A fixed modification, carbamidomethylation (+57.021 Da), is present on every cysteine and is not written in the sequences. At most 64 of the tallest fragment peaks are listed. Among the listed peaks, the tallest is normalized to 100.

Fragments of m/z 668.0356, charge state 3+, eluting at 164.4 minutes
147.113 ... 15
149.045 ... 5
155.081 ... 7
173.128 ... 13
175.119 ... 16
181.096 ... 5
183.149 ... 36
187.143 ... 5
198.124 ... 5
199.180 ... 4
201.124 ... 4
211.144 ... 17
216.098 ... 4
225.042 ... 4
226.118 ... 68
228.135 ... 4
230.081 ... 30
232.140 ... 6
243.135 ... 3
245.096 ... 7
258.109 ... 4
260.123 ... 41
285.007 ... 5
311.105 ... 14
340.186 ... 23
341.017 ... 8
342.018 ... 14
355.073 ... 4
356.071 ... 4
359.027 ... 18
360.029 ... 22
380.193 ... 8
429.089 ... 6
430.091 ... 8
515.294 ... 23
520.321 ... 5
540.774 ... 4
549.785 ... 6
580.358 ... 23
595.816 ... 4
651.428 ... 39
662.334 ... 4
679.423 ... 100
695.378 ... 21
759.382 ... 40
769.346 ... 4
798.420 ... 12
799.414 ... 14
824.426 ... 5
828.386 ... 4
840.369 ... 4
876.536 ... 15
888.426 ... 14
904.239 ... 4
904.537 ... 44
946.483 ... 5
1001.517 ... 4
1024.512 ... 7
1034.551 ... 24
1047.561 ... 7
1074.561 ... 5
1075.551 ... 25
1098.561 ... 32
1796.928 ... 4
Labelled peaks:
175.119: y(1) +R
515.294: y(5)
662.334: y(6) +M(+15.99)
759.382: y(7) +P
380.193: y(7)^2+
888.426: y(8) +E
1001.517: y(9) +I
1098.561: y(10) +P
549.785: y(10)^2+
580.358: b(6)
679.423: b(7) +V
904.537: b(9) +PQ
824.426: y(8)-CH4SO
540.774: y(10)-H2O^2+
651.428: a(7)
340.186: PIE internal
Putative IDs: {"RPIAAAVPQPIEPM(+15.99)PSGVR": "firm, 99%"}
Mods: oxidation on M14
Molecular formula: C88H148N26O25S
Monoisotopic mass: 2001.0830 Da
Mass error: +1.0 ppm

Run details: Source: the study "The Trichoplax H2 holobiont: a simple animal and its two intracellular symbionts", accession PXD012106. Biological source: Trichoplax sp. H2. The sample: material: whole animals. Protease for the digest: trypsin. Recorded with HCD fragmentation (instrument: Q Exactive).